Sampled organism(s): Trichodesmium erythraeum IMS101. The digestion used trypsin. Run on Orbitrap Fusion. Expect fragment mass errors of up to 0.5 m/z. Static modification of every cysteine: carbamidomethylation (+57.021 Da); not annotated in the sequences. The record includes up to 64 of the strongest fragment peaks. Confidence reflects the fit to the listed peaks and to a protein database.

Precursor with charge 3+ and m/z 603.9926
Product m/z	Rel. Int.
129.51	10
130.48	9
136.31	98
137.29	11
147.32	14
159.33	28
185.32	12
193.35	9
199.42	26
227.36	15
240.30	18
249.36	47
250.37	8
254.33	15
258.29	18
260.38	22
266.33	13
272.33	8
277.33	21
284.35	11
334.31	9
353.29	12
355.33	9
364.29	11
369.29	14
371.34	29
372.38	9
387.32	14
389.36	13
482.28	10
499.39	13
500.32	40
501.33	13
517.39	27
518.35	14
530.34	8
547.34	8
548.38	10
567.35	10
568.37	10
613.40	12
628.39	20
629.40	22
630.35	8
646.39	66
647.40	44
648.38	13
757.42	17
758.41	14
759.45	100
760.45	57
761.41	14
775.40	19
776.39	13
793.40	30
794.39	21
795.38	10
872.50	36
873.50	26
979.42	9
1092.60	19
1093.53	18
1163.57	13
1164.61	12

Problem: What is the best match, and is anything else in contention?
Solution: YLSPSVAGYLIEQELK [secure, 99%]

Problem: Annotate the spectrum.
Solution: 260.38 = y(2) | 389.36 = y(3) | 517.39 = y(4) | 646.39 = y(5) | 759.45 = y(6) | 872.50 = y(7) | 1092.60 = y(9) | 1163.57 = y(10) | 277.33 = b(2) | 364.29 = b(3) | 548.38 = b(5) | 775.40 = b(8) | 500.32 = y(4)-NH3 | 628.39 = y(5)-H2O | 530.34 = b(5)-H2O | 757.42 = b(8)-H2O | 249.36 = a(2) | 629.40 = b(6)-H2O or y(5)-NH3 | 136.31 = Y immonium | 501.33 = y(4)-NH3 M+1 | 760.45 = y(6) M+1 | 873.50 = y(7) M+1

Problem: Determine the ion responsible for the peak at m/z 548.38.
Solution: m/z 548.38 is assigned as b(5), that is, the first 5 residues (YLSPS), charge 1+.